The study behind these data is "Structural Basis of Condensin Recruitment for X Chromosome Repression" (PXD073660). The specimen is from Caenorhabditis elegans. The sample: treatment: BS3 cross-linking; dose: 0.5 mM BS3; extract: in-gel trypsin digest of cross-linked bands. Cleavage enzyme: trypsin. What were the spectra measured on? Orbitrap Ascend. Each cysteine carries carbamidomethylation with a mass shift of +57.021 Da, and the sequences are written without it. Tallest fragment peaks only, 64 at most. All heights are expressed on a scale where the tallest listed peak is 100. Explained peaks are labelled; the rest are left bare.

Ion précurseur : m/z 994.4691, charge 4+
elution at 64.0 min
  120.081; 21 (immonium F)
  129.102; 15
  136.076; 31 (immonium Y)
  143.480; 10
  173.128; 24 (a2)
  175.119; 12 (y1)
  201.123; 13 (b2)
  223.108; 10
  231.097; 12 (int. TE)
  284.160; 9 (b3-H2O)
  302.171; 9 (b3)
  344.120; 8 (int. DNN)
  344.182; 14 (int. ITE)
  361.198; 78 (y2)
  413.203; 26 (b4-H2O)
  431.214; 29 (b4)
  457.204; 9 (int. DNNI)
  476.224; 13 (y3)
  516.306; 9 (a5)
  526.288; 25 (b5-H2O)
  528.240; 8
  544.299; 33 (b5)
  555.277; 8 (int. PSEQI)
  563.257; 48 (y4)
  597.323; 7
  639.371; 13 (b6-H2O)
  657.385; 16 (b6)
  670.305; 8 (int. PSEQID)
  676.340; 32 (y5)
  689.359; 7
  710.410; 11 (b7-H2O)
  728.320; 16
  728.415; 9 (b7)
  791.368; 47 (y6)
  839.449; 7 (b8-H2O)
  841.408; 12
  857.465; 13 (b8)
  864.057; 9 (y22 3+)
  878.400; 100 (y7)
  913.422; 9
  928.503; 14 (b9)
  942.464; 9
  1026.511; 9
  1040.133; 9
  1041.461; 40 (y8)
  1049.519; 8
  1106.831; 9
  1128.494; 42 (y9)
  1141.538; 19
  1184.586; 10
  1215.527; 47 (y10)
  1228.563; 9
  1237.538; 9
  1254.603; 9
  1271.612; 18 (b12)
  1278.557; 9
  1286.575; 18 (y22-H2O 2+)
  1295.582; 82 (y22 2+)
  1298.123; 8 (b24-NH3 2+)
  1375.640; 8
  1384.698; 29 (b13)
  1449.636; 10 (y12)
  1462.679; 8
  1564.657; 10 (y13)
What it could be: {"SITEIIAEADNNIPSEQIDKDIDSFSSYSDISDWR with an M+1 precursor": "strong, 90%"}
Modified residues: none
Chemical formula: C171H261N43O66
Calculated mass: 3972.8389 Da
Matched intensity: 82%
Backbone bonds with an ion: 22 of 34
Protein: Condensin complex subunit 1 (dpy-28, Q9U2M1)
Residues: 47-81